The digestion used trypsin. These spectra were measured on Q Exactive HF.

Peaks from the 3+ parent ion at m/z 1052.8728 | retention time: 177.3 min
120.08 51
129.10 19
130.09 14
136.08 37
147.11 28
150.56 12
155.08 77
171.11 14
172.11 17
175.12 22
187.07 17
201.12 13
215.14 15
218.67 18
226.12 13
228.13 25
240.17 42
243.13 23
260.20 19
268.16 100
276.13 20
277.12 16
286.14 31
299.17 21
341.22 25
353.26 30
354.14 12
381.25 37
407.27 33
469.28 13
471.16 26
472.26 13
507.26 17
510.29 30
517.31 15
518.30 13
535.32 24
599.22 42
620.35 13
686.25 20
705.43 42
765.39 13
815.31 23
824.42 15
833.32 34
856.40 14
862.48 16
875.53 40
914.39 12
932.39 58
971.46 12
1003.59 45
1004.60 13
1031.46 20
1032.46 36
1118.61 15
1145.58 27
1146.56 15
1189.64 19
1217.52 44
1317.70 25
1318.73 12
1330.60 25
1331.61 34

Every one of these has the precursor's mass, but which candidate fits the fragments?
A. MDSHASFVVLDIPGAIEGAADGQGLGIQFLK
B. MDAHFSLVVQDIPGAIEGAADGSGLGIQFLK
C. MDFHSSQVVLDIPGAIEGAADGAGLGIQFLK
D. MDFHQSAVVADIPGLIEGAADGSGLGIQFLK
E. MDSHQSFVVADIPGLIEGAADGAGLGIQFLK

Selected: E, MDSHQSFVVADIPGLIEGAADGAGLGIQFLK.

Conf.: confident, 99%
Peak labels:
- 147.11: y1
- 260.20: y2
- 407.27: y3
- 535.32: y4
- 268.16: y4++
- 705.43: y6
- 875.53: y8
- 1003.59: y10
- 1118.61: y11
- 1189.64: y12
- 1317.70: y14
- 471.16: b4
- 599.22: b5
- 686.25: b6
- 833.32: b7
- 932.39: b8
- 1031.46: b9
- 1217.52: b11
- 1330.60: b12
- 129.10: y1-H2O
- 130.09: y1-NH3
- 517.31: y4-H2O
- 518.30: y4-NH3
- 815.31: b7-H2O
- 914.39: b8-H2O
- 155.08: int PG
- 171.11: int VA
- 187.07: int AD
- 215.14: int IE-CO
- 228.13: int GLG
- 243.13: int IE
- 276.13: int QF
- 286.14: int VAD
- 299.17: int GIQ
- 341.22: int GLGI
- 381.25: int IPGL
- 510.29: int PGLIE
- 120.08: immonium F
- 1331.61: b12 isotope